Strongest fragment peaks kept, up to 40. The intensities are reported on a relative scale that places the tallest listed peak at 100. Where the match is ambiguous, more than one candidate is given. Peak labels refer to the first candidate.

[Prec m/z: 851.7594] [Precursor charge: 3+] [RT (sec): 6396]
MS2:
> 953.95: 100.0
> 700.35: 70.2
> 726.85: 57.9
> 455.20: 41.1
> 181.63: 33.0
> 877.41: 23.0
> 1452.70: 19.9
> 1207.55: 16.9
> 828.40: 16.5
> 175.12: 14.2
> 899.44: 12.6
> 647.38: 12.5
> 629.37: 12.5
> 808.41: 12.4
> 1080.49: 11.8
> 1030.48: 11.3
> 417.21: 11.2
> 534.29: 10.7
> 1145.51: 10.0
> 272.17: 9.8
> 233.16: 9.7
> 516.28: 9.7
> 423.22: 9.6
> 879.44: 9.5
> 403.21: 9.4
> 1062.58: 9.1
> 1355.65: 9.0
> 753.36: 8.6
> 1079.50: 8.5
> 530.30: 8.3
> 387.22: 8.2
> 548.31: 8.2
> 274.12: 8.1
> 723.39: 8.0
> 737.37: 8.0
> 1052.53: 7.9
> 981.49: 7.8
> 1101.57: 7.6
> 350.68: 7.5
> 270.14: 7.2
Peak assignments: 175.12: y1+ +R | 272.17: y2+ +P | 403.21: y3+ +M | 700.35: y6+ +PAE | 350.68: y6++ | 828.40: y7+ +Q | 899.44: y8+ +A | 1030.48: y9+ +M | 1145.51: y10+ +D | 1355.65: y12+ +PL | 1452.70: y13+ +P | 726.85: y13++ | 953.95: y17++ | 548.31: b5+ | 647.38: b6+ +V | 1101.57: b10+ | 417.21: b4-H2O+ | 530.30: b5-H2O+ | 629.37: b6-H2O+ | 233.16: a2+ | 387.22: internal SSLV | 423.22: internal PPLD | 455.20: internal PPME
Best candidate: FISSLVPPMEPPLDMAQPAEMPR
Certainty: 99%
Error: +3.4 ppm
Explained intensity: 70%
Backbone bonds with an ion: 12 of 22
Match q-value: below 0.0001
Observed mass: 2552.256 Da

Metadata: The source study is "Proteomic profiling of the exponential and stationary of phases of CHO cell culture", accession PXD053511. Source species: Cricetulus griseus. Conditions of this sample: strain: CHO-K1GS (non-antibody producing); material: cell pellet; medium: CD FortiCHO with 4 mM L-glutamine; treatment: cycloheximide before harvest; dose: 100 µg/ml for 5 min; time: 96 h (exponential phase). Cleavage enzyme: trypsin. Spectra from Orbitrap Eclipse, fragmentation method HCD.